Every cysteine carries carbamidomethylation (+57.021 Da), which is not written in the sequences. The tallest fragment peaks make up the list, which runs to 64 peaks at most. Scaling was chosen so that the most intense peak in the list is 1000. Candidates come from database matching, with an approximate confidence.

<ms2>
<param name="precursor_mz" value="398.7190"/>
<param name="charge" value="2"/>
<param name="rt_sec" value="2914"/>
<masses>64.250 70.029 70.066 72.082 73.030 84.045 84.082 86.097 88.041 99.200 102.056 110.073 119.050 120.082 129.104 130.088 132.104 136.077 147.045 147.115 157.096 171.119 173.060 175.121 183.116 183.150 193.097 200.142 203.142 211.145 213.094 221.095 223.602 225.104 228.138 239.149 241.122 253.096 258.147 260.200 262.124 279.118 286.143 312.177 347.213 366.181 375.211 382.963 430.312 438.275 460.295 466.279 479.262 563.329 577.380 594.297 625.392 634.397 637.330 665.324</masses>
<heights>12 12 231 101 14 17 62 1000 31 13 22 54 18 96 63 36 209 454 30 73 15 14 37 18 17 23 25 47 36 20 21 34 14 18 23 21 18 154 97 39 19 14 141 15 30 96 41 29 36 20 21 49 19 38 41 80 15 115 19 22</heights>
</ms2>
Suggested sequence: DHILDAL
Match probability: 90%
Modified residues: none
Backbone bonds with an ion: 5 of 6
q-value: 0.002
Taxon: Homo sapiens
Termini: one end was not made by the enzyme
Residues whose order the peaks leave open: D1-H2
Fragment annotation: 86.097 (immonium L/I); 132.104 (y1); 253.096 (b2); 366.181 (b3); 594.297 (b5); 110.073 (immonium H); 203.142 (y2); 88.041 (a1); 665.324 (b6); 479.262 (b4); 225.104 (a2)

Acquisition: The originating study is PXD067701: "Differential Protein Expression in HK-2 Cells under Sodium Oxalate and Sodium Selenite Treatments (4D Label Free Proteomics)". Species of origin: Homo sapiens. Proteolysis was carried out with trypsin. Spectra from Q Exactive, fragmentation method HCD.